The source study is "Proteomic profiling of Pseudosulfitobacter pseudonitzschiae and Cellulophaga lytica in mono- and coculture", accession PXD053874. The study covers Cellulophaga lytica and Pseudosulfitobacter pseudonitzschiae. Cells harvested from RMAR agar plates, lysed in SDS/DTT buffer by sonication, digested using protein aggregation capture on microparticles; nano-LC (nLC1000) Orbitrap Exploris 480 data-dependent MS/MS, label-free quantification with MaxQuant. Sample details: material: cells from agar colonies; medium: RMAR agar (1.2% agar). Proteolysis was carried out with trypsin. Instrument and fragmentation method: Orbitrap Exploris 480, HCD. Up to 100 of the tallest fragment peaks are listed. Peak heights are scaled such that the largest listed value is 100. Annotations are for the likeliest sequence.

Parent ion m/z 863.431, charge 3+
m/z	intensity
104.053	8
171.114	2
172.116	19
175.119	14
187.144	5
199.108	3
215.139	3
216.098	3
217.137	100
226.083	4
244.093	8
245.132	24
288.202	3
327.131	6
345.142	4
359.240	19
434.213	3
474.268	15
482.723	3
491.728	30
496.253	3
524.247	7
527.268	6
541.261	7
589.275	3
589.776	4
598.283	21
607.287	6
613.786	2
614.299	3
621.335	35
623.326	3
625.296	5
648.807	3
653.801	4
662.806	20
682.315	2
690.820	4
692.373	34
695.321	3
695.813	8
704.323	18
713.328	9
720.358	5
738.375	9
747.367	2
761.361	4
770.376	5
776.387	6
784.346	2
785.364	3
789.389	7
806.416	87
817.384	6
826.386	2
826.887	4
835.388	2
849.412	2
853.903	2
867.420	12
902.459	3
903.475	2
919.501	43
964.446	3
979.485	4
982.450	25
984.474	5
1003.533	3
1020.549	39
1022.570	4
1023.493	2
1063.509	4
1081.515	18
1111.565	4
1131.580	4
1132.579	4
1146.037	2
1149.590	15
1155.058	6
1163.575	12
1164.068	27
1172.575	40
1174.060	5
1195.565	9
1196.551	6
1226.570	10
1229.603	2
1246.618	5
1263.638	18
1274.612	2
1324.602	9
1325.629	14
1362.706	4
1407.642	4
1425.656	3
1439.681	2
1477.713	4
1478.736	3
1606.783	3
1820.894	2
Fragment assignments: y1+ +R 175.119, y2+ +I 288.202, y3+ +A 359.240, y4+ +D 474.268, y5+ +F 621.335, y6+ +A 692.373, y7+ +N 806.416, y8+ +L 919.501, y9+ +T 1020.549, y10+ +E 1149.590, y11+ +N 1263.638, y12+ +V 1362.706, y13+ +D 1477.713, y14+ +E 1606.783, y16+ +TL 1820.894, y17++ +H 979.485, y21++ 1172.575, b2+ +MI 245.132, b11+ 1226.570, b11++ 613.786, b12+ +V 1325.629, b13+ +N 1439.681, b15++ +ET 835.388, b18++ +LNA 984.474, y7-NH3+ 789.389, y9-NH3+ 1003.533, y10-H2O+ 1131.580, y10-NH3+ 1132.579, y11-NH3+ 1246.618, y21-H2O++ 1163.575, y21-NH3++ 1164.068, b15-H2O++ 826.386, b15-NH3++ 826.887, a2+ 217.137, int PT-CO 171.114, int TL-CO 187.144, int PT 199.108, int TL 215.139, int NE-CO 216.098, int NE-H2O 226.083, int NE 244.093, int NET-H2O 327.131, int NET 345.142, int PTTSH 524.247, int PTTSHT 625.296, imm(M) 104.053
Shortlist: {"MIPTTSHTLEDVNETLNAFDAIR": 0.99}
Modifications: none
Elemental formula: C111H178N30O39S
Bonds covered: 17 of 22
Protein's organism: Cellulophaga lytica
Order not shown by the fragments: M1-I2, P3-S6, T8-L9